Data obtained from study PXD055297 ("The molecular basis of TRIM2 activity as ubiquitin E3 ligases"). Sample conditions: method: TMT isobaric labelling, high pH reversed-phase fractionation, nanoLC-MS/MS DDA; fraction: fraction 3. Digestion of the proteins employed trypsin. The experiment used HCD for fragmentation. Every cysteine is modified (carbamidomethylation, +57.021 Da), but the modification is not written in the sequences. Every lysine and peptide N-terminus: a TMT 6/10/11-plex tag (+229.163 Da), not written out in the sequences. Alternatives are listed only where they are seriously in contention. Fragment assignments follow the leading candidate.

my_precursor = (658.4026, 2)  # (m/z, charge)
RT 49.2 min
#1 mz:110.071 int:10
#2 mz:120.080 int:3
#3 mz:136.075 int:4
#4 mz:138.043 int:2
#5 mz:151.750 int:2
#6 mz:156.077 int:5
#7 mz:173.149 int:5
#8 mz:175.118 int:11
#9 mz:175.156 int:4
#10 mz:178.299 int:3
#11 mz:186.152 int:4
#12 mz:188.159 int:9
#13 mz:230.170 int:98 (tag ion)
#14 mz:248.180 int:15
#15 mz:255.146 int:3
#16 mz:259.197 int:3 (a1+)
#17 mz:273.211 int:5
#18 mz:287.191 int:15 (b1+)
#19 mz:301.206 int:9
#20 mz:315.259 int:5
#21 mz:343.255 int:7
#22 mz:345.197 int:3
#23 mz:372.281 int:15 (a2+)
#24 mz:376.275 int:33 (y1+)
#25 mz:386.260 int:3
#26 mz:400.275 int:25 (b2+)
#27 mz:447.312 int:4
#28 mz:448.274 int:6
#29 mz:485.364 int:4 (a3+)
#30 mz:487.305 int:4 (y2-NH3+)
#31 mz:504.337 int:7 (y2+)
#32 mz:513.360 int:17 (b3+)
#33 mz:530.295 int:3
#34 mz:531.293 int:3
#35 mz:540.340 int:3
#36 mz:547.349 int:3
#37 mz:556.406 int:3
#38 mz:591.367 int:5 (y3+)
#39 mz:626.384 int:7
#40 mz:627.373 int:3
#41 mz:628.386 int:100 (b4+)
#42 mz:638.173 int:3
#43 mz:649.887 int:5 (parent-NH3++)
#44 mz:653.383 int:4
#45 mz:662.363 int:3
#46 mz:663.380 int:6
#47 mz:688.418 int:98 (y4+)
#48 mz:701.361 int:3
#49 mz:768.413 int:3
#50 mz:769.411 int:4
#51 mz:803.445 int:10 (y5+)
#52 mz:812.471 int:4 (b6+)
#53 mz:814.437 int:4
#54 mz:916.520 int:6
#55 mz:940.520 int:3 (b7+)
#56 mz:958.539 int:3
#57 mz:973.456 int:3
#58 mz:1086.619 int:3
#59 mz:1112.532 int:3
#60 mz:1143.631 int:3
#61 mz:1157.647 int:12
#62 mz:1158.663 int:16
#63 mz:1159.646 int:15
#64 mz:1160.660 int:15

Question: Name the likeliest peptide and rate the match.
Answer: GLLDPSQK, 99%

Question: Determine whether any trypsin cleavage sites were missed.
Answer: Missed cleavages: none.